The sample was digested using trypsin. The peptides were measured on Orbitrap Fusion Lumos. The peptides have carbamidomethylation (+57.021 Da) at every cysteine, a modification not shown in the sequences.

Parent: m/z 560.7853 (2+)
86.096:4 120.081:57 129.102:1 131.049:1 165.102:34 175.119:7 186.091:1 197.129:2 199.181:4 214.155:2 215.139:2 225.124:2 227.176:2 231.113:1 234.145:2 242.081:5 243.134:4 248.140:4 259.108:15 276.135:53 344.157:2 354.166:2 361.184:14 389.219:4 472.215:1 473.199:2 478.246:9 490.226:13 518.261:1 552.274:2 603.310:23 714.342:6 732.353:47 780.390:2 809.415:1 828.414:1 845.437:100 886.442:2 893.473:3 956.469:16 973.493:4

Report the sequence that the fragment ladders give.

Precursor at m/z 560.7853 and 2+, hence neutral mass 1119.556 Da.

The y ladder begins at 19.018 (water plus a proton) and is read from the C-terminus:
y1 175.119: +156.101 = R
y? 361.184: +186.065 = a gap that fits W, or A + D, or E + G (order open)
y? 490.226: +129.042 = E
y? 603.310: +113.084 = L/I
y? 732.353: +129.043 = E
y? 845.437: +113.084 = L/I
y? 973.493: +128.056 = Q
The last y ion falls 147.07 short of MH+, which corresponds to F

Starting from a proton (1.007), the b series reads from the N-terminus:
b2 276.135: +275.128 = a gap that fits F + Q, or K + M(+15.99) (order open)
b3 389.219: +113.084 = L/I
b4 518.261: +129.042 = E

The steps fix FQLELE[186.065]R, where a mass stands for residues that they leave open. L stands for leucine or isoleucine, which have the same mass.

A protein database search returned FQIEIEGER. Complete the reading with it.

GE accounts for the 186.065 gap (calc. 186.064).
Calculated mass 1119.556 Da; observed 1119.556 Da.

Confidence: 0.99
Annotated peaks: 845.437: y7, 120.081: imm. F, 276.135: b2, 732.353: y6, 603.310: y5, 956.469: y8-NH3, 259.108: b2-NH3, 361.184: y3, 490.226: y4, 478.246: y8-H2O 2+, 175.119: y1, 714.342: y6-H2O, 243.134: int. IE, 389.219: b3, 973.493: y8, 86.096: imm. L/I, 248.140: a2, 344.157: y3-NH3, 215.139: int. IE-CO, 473.199: y4-NH3, 225.124: int. IE-H2O, 552.274: p-NH3 2+, 518.261: b4, 472.215: y4-H2O, 828.414: y7-NH3